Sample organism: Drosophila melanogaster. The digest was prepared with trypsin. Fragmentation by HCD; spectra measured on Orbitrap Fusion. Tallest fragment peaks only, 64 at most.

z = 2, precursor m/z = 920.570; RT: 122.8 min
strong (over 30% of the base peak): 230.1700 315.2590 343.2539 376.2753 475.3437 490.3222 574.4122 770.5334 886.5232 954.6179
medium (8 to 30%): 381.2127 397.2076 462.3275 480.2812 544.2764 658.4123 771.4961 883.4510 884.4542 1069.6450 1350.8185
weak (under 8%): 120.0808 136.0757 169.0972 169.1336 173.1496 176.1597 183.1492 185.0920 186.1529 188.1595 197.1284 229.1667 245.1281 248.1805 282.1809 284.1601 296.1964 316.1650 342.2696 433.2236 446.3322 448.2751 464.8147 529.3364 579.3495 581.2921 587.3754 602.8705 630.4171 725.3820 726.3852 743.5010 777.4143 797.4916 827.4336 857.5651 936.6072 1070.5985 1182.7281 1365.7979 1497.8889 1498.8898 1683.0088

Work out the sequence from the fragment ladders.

The precursor's neutral mass is 1839.125 Da, given m/z 920.570 and charge 2+.

y-ion series, C-terminus onward, starting at 19.018 (water plus a proton):
y1 376.2753: +357.2575 = K(+229.16)
y2 475.3437: +99.0684 = V
y3 574.4122: +99.0685 = V
y5 770.5334: +196.1212 = a gap, perhaps P + V
y6 857.5651: +87.0317 = S
y7 954.6179: +97.0528 = P
y8 1069.6450: +115.0271 = D
y9 1182.7281: +113.0831 = L/I
y11 1350.8185: +168.0904 = a gap, perhaps A + P
y12 1497.8889: +147.0704 = F
Whole peptide (MH+) minus the last y ion: 342.24 = L/I with the terminal +229.16

b series, read from the N-terminus, beginning at a proton (1.007):
b1 343.2539: +342.2466 = L/I with the terminal +229.16
b2 490.3222: +147.0683 = F
b3 587.3754: +97.0532 = P
b4 658.4123: +71.0369 = A
b5 771.4961: +113.0838 = L/I
b6 886.5232: +115.0271 = D
b8 1070.5985: +184.0753 = a gap, perhaps P + S
b ion 1365.7979: +295.1994 = a gap that this step does not resolve
Subtract the last b ion from the whole peptide (MH+, less water): 456.32 = a gap, perhaps K(+229.16) + V

These singly charged ions give only part of the sequence: (tmt)-LFPALDPS<196.1212>VVK(tmt). L is written for L/I.

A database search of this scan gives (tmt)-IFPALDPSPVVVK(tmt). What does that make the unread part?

196.1212 Da is PV, whose residues add up to 196.121.
Calculated mass 1839.128 Da; observed 1839.125 Da.

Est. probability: 0.99
Explained peaks: 376.2753 [y1]; 475.3437 [y2]; 574.4122 [y3]; 770.5334 [y5]; 857.5651 [y6]; 954.6179 [y7]; 1069.6450 [y8]; 1182.7281 [y9]; 1350.8185 [y11]; 1497.8889 [y12]; 343.2539 [b1]; 490.3222 [b2]; 587.3754 [b3]; 658.4123 [b4]; 771.4961 [b5]; 886.5232 [b6]; 1070.5985 [b8]; 1365.7979 [b11]; 936.6072 [y7-H2O]; 315.2590 [a1]; 462.3275 [a2]; 630.4171 [a4]; 743.5010 [a5]; 169.0972 [internal PA]; 169.1336 [internal PV-CO]; 185.0920 [internal PS]; 197.1284 [internal PV]; 245.1281 [internal FP]; 282.1809 [internal PAL]; 284.1601 [internal SPV]; 296.1964 [internal PVV]; 316.1650 [internal FPA]; 381.2127 [internal PSPV]; 397.2076 [internal PALD]; 480.2812 [internal PSPVV]; 579.3495 [internal PSPVVV]; 581.2921 [internal PALDPS]; 120.0808 [imm(F)]; 230.1700 [whole tag]; 1498.8898 [y12 iso1]